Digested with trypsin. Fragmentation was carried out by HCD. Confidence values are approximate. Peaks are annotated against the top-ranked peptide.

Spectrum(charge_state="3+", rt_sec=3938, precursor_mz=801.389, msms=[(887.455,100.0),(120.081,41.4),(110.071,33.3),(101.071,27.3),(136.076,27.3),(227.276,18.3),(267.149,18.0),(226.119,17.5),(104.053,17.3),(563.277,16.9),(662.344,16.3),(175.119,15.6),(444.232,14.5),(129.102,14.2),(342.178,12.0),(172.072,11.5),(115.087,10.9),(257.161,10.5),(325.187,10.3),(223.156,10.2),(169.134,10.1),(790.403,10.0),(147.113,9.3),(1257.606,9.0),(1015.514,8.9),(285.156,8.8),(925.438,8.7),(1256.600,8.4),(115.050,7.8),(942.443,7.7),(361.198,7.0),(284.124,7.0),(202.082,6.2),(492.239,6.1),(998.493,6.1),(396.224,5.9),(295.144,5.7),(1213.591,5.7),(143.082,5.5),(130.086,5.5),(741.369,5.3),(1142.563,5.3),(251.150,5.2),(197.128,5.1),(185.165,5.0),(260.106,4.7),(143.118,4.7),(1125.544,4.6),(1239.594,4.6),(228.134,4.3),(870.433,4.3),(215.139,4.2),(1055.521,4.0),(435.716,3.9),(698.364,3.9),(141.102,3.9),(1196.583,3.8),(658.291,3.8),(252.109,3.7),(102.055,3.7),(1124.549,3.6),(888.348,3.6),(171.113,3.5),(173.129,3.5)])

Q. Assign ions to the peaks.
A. 175.119 = y1 +R | 361.198 = y2 +W | 492.239 = y3 +M | 563.277 = y4 +A | 662.344 = y5 +V | 790.403 = y6 +Q | 887.455 = y7 +P | 444.232 = y7 2+ | 1015.514 = y8 +Q | 115.050 = b1 +(+43.01)-A | 172.072 = b2 +G | 285.156 = b3 +L | 342.178 = b4 +G | 741.369 = b7 +YVH | 942.443 = b9 +NS | 1055.521 = b10 +L | 1142.563 = b11 +S | 1256.600 = b12 +N | 870.433 = y7-NH3 | 435.716 = y7-NH3 2+ | 998.493 = y8-NH3 | 1124.549 = b11-H2O | 257.161 = a3 | 143.118 = int(GL-CO) | 171.113 = int(GL) | 202.082 = int(NS) | 226.119 = int(QP) | 228.134 = int(QV) | 252.109 = int(HN) | 260.106 = int(MQ) | 325.187 = int(PQV) | 396.224 = int(PQVA) | 101.071 = imm Q | 104.053 = imm M | 110.071 = imm H | 136.076 = imm Y | 1125.544 = b11-H2O isotope | 1257.606 = b12 isotope

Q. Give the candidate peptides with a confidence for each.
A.
1. (+43.01)-AGLGYVHNSLSNMQPQVAMWR (0.85)

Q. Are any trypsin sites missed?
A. No site was missed.